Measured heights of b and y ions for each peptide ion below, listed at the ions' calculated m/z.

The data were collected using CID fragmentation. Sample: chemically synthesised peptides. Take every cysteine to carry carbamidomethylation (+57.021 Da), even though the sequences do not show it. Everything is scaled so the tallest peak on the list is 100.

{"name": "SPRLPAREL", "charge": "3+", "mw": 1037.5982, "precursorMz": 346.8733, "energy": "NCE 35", "data": [[132.102,4,"y1"],[171.100,3,"b3^2"],[185.092,3,"b2"],[227.642,21,"b4^2"],[276.169,17,"b5^2"],[293.171,86,"y5^2"],[311.687,9,"b6^2"],[341.193,15,"b3"],[349.713,3,"y6^2"],[389.738,4,"b7^2"],[417.246,18,"y3"],[427.764,34,"y7^2"],[454.277,78,"b4"],[476.290,100,"y8^2"],[488.283,41,"y4"],[585.336,35,"y5"]]}

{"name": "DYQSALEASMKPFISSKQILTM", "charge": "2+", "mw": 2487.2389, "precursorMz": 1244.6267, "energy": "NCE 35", "data": [[364.190,1,"y3"],[407.156,6,"b3"],[477.274,3,"y4"],[494.188,7,"b4"],[565.225,18,"b5"],[605.333,6,"y5"],[612.782,3,"b11^2"],[661.308,11,"b12^2"],[678.309,30,"b6"],[696.900,5,"y12^2"],[733.428,9,"y6"],[734.842,3,"b13^2"],[762.420,8,"y13^2"],[791.385,11,"b14^2"],[805.936,10,"y14^2"],[807.352,48,"b7"],[820.460,14,"y7"],[834.901,5,"b15^2"],[841.454,8,"y15^2"],[878.389,80,"b8"],[905.976,13,"y16^2"],[907.492,43,"y8"],[942.464,5,"b17^2"],[962.518,16,"y17^2"],[965.421,60,"b9"],[998.036,51,"y18^2"],[1006.493,79,"b18^2"],[1020.576,13,"y9"],[1041.552,21,"y19^2"],[1063.035,71,"b19^2"],[1096.462,33,"b10"],[1105.582,23,"y20^2"],[1119.577,59,"b20^2"],[1167.644,8,"y10"],[1170.101,64,"b21^2"],[1187.113,63,"y21^2"],[1224.557,14,"b11"],[1264.697,100,"y11"],[1321.609,14,"b12"],[1392.792,53,"y12"],[1468.678,15,"b13"],[1523.832,26,"y13"],[1581.762,57,"b14"],[1610.865,44,"y14"],[1668.794,29,"b15"],[1681.902,54,"y15"],[1755.826,11,"b16"],[1810.944,22,"y16"],[1883.921,40,"b17"],[1924.028,11,"y17"]]}

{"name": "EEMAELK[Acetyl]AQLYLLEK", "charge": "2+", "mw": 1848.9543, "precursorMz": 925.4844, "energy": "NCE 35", "data": [[276.155,4,"y2"],[389.239,15,"y3"],[390.133,5,"b3"],[461.170,3,"b4"],[502.324,29,"y4"],[574.340,2,"y9^2"],[590.213,6,"b5"],[630.882,3,"y10^2"],[665.387,36,"y5"],[695.403,1,"y11^2"],[703.297,12,"b6"],[731.368,4,"b12^2"],[778.471,23,"y6"],[787.910,1,"b13^2"],[796.442,14,"y13^2"],[873.402,31,"b7"],[906.529,41,"y7"],[944.439,9,"b8"],[977.567,100,"y8"],[1072.498,10,"b9"],[1147.672,60,"y9"],[1185.582,21,"b10"],[1260.756,36,"y10"],[1348.645,18,"b11"],[1389.799,17,"y11"],[1460.836,8,"y12"],[1461.729,20,"b12"],[1574.813,8,"b13"],[1591.876,1,"y13"],[1703.856,5,"b14"]]}